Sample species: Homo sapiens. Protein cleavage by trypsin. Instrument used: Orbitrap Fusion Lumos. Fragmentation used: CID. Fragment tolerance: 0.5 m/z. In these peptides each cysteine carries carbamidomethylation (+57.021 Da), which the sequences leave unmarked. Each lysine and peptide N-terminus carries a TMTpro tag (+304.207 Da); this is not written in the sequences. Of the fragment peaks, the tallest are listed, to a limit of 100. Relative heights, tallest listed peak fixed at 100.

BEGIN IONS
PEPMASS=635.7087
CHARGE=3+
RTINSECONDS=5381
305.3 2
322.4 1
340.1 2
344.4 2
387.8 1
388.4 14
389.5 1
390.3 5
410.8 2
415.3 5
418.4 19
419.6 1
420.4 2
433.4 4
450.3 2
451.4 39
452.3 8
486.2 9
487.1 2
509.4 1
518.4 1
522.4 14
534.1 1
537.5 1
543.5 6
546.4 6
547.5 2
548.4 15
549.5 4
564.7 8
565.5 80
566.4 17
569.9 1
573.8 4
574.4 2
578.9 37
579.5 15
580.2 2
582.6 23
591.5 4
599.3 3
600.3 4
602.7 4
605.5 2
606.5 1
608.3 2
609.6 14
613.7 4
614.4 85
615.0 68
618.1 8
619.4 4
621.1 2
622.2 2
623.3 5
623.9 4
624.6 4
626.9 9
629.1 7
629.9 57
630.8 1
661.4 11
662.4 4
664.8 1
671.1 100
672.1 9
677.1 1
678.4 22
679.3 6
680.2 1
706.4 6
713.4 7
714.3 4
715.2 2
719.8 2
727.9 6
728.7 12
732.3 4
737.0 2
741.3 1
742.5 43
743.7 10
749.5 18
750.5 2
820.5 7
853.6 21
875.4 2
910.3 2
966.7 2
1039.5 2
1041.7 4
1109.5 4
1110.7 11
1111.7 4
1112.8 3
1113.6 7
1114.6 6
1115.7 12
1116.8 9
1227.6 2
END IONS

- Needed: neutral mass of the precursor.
  Multiplying (m/z − 1.00728) by 3 gives a neutral mass of 1904.104 Da.

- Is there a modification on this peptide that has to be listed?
  No.

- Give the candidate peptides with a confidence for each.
  QLPVPMDAALNK - 0.99

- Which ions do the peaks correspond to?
  y1 at 451.4 | y2 at 565.5 | y3 at 678.4 | y4 at 749.5 | y5 at 820.5 | y8^2+ at 582.6 | y11^2+ at 737.0 | b2 at 546.4 | b4 at 742.5 | b6^2+ at 486.2 | b7^2+ at 543.5 | b8^2+ at 578.9 | b9 at 1227.6 | b9^2+ at 614.4 | b10^2+ at 671.1 | y2-17 at 548.4 | y3-17 at 661.4 | p-18^3+ at 629.9 | y1 M+1 at 452.3 | y2-17 M+1 at 549.5 | y2 M+1 at 566.4 | y3-17 M+1 at 662.4 | y3 M+1 at 679.3 | b4 M+1 at 743.7 | y4 M+1 at 750.5

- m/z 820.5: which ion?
  That peak, m/z 820.5, is y5: the last 5 residues (AALNK), charge 1+.

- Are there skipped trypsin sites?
  No missed cleavages.